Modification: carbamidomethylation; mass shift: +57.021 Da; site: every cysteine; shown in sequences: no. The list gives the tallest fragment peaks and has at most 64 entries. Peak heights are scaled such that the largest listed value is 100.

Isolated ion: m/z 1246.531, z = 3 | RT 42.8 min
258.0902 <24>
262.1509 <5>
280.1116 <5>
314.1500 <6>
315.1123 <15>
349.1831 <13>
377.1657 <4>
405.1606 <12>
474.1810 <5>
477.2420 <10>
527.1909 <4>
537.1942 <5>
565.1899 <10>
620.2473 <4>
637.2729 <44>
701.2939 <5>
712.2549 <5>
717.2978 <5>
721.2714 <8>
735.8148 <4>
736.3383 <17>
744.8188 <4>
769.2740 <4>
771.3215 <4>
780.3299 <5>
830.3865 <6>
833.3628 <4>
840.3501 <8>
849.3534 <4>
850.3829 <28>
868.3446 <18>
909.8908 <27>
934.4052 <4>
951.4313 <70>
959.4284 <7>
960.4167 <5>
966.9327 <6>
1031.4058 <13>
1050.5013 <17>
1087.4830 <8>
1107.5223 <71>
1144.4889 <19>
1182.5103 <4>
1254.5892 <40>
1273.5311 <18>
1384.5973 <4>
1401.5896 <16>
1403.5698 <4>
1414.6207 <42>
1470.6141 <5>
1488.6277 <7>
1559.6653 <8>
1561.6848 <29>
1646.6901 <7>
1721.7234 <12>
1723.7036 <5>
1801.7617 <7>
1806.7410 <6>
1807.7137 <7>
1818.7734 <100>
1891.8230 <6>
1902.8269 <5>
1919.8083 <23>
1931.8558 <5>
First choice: GPCPDGHFYLEQSASCLPCFCFGVTNVCQSSR - 99%
Mods: only the fixed ones
Molecular formula: C158H233N45O51S5
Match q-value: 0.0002
Neutral mass: 3736.571 Da
Identified fragments: internal-PC 258.09, y2 262.15, b3 315.11, y3 349.18, internal-PCF 405.16, y4 477.24, b5 527.19, internal-PCFC 565.19, y5-NH3 620.25, y5 637.27, b12^2 701.29, internal-PCFCF 712.25, internal-PDGHFY 717.30, b7 721.27, b13-H2O^2 735.81, y6 736.34, b13^2 744.82, b14-H2O^2 771.32, b14^2 780.33, y7-NH3 833.36, a8 840.35, y7 850.38, b8 868.34, y15^2 909.89, y8-NH3 934.41, y8 951.43, b9 1031.41, y9 1050.50, y10 1107.52, b10 1144.49, y11 1254.59, b11 1273.53, b12 1401.59, y12 1414.62, b13-H2O 1470.61, b13 1488.63, b14 1559.67, y13 1561.68, b15 1646.69, y14 1721.72, y15-NH3 1801.76, y15 1818.77, a17 1891.82, b17 1919.81, y16 1931.86

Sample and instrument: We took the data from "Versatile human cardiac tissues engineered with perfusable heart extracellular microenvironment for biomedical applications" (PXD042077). Sample species: Sus scrofa domesticus. Recorded for this sample: material: decellularized heart extracellular matrix hydrogel. The protein sample was treated with trypsin for digestion. Recorded with HCD fragmentation (instrument: Q Exactive HF).